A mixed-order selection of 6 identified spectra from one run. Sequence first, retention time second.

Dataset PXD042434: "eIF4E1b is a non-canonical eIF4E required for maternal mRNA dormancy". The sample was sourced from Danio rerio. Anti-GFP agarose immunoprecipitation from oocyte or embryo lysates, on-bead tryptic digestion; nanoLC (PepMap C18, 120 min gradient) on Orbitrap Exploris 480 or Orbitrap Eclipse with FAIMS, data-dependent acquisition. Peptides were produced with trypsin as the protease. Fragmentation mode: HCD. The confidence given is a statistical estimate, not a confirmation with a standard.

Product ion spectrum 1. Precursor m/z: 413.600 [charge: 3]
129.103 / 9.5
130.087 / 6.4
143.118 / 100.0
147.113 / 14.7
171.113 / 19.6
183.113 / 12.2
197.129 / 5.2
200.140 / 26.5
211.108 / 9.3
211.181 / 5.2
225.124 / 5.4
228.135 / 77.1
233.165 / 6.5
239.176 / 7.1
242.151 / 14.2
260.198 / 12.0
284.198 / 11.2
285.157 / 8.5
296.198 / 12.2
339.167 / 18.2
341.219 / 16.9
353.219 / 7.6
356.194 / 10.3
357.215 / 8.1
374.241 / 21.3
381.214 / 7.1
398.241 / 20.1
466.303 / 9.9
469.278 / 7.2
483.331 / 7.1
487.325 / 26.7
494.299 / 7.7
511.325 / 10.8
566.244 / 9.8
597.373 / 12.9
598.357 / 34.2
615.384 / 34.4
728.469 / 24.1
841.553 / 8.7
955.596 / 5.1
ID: GILNILQLNLK [0.99]
Peaks accounted for: 147.113 -> y1 +K | 260.198 -> y2 +L | 374.241 -> y3 +N | 487.325 -> y4 +L | 615.384 -> y5 +Q | 728.469 -> y6 +L | 841.553 -> y7 +I | 955.596 -> y8 +N | 171.113 -> b2 +GI | 284.198 -> b3 +L | 398.241 -> b4 +N | 511.325 -> b5 +I | 129.103 -> y1-H2O | 130.087 -> y1-NH3 | 357.215 -> y3-NH3 | 598.357 -> y5-NH3 | 381.214 -> b4-NH3 | 494.299 -> b5-NH3 | 143.118 -> a2 | 483.331 -> a5 | 200.140 -> int. LN-CO | 228.135 -> int. LN | 242.151 -> int. LQ | 341.219 -> int. ILN | 356.194 -> int. QLN | 469.278 -> int. NILQ
RT (min): 110.3

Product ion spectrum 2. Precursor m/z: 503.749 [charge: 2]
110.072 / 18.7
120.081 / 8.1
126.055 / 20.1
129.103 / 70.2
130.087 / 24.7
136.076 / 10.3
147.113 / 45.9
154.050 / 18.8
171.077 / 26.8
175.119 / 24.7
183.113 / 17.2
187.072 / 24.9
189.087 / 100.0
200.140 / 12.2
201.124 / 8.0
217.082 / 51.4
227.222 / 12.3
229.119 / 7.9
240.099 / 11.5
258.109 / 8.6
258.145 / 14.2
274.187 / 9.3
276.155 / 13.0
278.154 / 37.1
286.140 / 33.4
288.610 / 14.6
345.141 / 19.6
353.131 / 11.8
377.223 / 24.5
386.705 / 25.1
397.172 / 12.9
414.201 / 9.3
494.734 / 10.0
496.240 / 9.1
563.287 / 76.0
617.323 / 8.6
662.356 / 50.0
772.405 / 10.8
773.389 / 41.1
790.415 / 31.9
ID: SEQVGEVMK [0.99]
Peaks accounted for: 147.113 -> y1 +K | 278.154 -> y2 +M | 377.223 -> y3 +V | 563.287 -> y5 +GE | 662.356 -> y6 +V | 790.415 -> y7 +Q | 217.082 -> b2 +SE | 345.141 -> b3 +Q | 129.103 -> y1-H2O | 130.087 -> y1-NH3 | 772.405 -> y7-H2O | 773.389 -> y7-NH3 | 386.705 -> y7-H2O++ | 189.087 -> a2 | 187.072 -> int. GE | 201.124 -> int. EV-CO | 229.119 -> int. EV | 240.099 -> int. EQ-H2O | 258.109 -> int. EQ | 286.140 -> int. VGE | 414.201 -> int. EQVG
RT (min): 29.0

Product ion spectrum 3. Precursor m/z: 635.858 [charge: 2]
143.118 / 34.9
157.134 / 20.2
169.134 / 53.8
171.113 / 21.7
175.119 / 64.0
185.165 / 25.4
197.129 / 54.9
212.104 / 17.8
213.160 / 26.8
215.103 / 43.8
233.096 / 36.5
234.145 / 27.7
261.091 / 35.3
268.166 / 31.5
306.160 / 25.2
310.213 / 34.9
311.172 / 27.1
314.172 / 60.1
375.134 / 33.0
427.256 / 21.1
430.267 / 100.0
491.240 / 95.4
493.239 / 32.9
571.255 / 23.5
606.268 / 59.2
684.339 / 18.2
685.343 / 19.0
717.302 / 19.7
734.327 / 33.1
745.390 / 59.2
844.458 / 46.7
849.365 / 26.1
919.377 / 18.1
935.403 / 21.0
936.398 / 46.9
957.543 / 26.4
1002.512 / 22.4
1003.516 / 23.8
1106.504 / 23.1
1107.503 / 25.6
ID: VDVLVWEPVSK [0.99]
Peaks accounted for: 234.145 -> y2 +SK | 430.267 -> y4 +PV | 745.390 -> y6 +WE | 844.458 -> y7 +V | 957.543 -> y8 +L | 215.103 -> b2 +VD | 314.172 -> b3 +V | 427.256 -> b4 +L
RT (min): 87.8

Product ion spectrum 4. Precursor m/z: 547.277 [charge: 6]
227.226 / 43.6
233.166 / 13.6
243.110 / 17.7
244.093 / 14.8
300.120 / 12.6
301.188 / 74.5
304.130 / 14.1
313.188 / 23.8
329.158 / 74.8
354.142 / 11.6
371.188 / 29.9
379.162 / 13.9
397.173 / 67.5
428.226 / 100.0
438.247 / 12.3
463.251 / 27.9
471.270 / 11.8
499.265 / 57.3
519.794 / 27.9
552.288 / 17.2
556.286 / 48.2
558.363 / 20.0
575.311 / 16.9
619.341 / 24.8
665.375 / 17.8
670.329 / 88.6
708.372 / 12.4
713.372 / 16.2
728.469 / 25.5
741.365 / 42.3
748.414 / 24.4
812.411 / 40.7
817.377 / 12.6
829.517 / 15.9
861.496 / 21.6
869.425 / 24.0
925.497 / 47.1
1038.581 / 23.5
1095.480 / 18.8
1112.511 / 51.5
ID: RGDVAGNAQQDPPSDVSSFIAQIIM[Oxidation]LNHPGK [0.99]
Peaks accounted for: 301.188 -> y3 +PGK | 438.247 -> y4 +H | 552.288 -> y5 +N | 665.375 -> y6 +L | 812.411 -> y7 +M[Oxidation] | 925.497 -> y8 +I | 463.251 -> y8++ | 1038.581 -> y9 +I | 519.794 -> y9++ | 619.341 -> y11++ +AQ | 329.158 -> b3 +RGD | 428.226 -> b4 +V | 499.265 -> b5 +A | 556.286 -> b6 +G | 670.329 -> b7 +N | 741.365 -> b8 +A | 371.188 -> b8++ | 869.425 -> b9 +Q | 1112.511 -> b11 +QD | 748.414 -> y7-CH4SO | 861.496 -> y8-CH4SO | 575.311 -> y10-NH3++ | 1095.480 -> b11-NH3 | 471.270 -> a5 | 713.372 -> a8 | 243.110 -> int. AGN | 244.093 -> int. QD | 300.120 -> int. PSD | 313.188 -> int. IAQ | 397.173 -> int. DPPS
RT (min): 113.9

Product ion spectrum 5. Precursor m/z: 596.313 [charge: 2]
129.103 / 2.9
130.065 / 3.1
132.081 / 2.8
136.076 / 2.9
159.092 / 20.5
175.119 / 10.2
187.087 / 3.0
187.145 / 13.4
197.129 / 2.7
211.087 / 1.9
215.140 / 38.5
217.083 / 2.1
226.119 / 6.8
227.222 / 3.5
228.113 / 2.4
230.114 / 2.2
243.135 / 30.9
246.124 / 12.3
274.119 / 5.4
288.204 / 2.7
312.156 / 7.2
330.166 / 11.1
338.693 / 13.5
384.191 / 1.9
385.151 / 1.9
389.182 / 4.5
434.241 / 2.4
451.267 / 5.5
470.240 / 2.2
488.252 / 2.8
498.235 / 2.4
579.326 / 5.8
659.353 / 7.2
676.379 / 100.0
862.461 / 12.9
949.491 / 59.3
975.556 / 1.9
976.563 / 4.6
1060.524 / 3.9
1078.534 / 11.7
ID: LESWPQYLR [0.99]
Peaks accounted for: 175.119 -> y1 +R | 288.204 -> y2 +L | 451.267 -> y3 +Y | 579.326 -> y4 +Q | 676.379 -> y5 +P | 338.693 -> y5++ | 862.461 -> y6 +W | 949.491 -> y7 +S | 1078.534 -> y8 +E | 243.135 -> b2 +LE | 330.166 -> b3 +S | 434.241 -> y3-NH3 | 659.353 -> y5-NH3 | 1060.524 -> y8-H2O | 312.156 -> b3-H2O | 498.235 -> b4-H2O | 215.140 -> a2 | 217.083 -> int. ES | 226.119 -> int. PQ | 246.124 -> int. SW-CO | 274.119 -> int. SW | 389.182 -> int. PQY | 136.076 -> imm(Y) | 159.092 -> imm(W)
RT (min): 81.8

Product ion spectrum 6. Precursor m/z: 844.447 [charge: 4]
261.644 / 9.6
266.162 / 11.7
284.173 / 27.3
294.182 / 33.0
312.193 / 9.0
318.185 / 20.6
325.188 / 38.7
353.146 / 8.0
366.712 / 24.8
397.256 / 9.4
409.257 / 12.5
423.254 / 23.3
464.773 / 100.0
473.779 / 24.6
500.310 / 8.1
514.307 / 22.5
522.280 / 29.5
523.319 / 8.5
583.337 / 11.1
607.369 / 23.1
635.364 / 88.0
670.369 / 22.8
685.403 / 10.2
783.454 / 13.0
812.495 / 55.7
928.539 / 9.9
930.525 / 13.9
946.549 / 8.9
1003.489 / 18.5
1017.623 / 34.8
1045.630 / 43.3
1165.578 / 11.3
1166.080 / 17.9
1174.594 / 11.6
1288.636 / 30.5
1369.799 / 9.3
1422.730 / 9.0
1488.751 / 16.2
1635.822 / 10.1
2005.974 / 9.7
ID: RDIHLPITVPINPDGTFSINEDFLSWIHK [0.99]
Peaks accounted for: 284.173 -> y2 +HK | 397.256 -> y3 +I | 583.337 -> y4 +W | 670.369 -> y5 +S | 783.454 -> y6 +L | 930.525 -> y7 +F | 1174.594 -> y9 +ED | 1288.636 -> y10 +N | 1488.751 -> y12 +SI | 1635.822 -> y13 +F | 2005.974 -> y17 | 1003.489 -> y17++ | 1165.578 -> y20++ +PIN | 522.280 -> b4 | 261.644 -> b4++ | 635.364 -> b5 +L | 318.185 -> b5++ | 366.712 -> b6++ +P | 423.254 -> b7++ +I | 946.549 -> b8 +T | 473.779 -> b8++ | 1369.799 -> b12 | 685.403 -> b12++ | 266.162 -> y2-H2O | 928.539 -> b8-H2O | 464.773 -> b8-H2O++ | 514.307 -> b9-H2O++ | 607.369 -> a5 | 294.182 -> int. PIT-H2O | 312.193 -> int. PIT | 325.188 -> int. PIN | 1166.080 -> y20++ isotope
RT (min): 118.5